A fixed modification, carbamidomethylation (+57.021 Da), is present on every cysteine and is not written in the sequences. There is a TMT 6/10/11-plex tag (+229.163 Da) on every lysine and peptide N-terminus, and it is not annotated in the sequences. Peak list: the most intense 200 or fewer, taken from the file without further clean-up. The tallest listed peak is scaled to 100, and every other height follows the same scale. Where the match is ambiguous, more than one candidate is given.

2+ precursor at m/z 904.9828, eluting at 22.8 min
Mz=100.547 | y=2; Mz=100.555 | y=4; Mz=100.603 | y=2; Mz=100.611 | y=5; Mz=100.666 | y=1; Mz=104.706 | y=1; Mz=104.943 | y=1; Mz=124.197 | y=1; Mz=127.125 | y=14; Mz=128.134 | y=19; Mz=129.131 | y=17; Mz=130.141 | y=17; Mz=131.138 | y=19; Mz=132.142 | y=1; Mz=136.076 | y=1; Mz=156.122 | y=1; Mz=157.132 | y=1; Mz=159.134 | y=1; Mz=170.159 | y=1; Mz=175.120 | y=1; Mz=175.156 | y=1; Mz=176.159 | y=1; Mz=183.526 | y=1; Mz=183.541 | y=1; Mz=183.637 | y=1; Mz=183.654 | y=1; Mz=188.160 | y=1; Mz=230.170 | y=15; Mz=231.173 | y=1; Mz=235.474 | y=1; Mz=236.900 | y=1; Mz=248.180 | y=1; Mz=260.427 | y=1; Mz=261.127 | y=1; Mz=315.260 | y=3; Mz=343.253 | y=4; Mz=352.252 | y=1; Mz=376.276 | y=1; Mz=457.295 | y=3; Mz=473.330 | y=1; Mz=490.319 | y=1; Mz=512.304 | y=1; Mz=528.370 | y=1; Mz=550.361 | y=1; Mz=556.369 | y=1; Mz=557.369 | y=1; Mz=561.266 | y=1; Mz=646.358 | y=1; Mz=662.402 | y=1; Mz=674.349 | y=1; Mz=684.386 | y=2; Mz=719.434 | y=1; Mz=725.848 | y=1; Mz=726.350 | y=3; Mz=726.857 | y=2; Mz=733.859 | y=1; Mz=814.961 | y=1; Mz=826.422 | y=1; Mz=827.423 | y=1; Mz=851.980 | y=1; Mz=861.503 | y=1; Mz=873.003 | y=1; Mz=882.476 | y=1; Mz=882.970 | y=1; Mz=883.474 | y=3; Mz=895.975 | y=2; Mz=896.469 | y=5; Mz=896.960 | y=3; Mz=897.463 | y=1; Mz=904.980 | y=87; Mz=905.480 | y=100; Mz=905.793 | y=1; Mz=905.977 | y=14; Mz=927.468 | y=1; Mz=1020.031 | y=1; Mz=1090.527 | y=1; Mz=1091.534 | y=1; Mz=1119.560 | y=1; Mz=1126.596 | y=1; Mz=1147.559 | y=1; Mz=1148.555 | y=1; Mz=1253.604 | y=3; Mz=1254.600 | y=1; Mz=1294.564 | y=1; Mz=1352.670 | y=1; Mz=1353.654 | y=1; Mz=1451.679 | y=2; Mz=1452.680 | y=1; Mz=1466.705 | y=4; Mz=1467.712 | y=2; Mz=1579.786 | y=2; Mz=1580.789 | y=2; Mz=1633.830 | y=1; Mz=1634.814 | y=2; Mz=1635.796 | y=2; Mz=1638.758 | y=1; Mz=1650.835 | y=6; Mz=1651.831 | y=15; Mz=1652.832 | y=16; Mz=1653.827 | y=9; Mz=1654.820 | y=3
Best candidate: INVYYNEATGGK + a sodium ion in place of a proton (+21.982 Da) (site open) 90%
Precursor neutral mass: 1807.951 Da
Interpreted peaks: 127.125: reporter ion | 128.134: reporter ion | 129.131: reporter ion | 130.141: reporter ion | 131.138: reporter ion | 132.142: reporter ion+i | 136.076: immonium Y | 230.170: whole tag | 231.173: whole tag+i | 315.260: a1 | 343.253: b1 | 376.276: y1 | 457.295: b2 | 490.319: y3 | 528.370: a3 | 556.369: b3 | 557.369: b3+i | 662.402: y5 | 719.434: b4 | 733.859: y11^2 | 895.975: precursor-18^2 | 896.469: precursor-17^2 | 904.980: precursor^2 | 905.480: precursor^2+i | 905.977: precursor^2+2i | 927.468: y7 | 1090.527: y8 | 1091.534: y8+i | 1119.560: a7 | 1147.559: b7 | 1148.555: b7+i | 1253.604: y9 | 1254.600: y9+i | 1352.670: y10 | 1466.705: y11 | 1467.712: y11+i

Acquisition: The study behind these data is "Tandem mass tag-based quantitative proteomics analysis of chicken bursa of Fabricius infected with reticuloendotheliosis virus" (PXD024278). The sample under study is from Gallus gallus. Sample details: strain: specific-pathogen-free chicken; material: bursa of Fabricius; fraction: 5. Protease used: trypsin. MS2 spectra: HCD, acquired on Q Exactive Plus.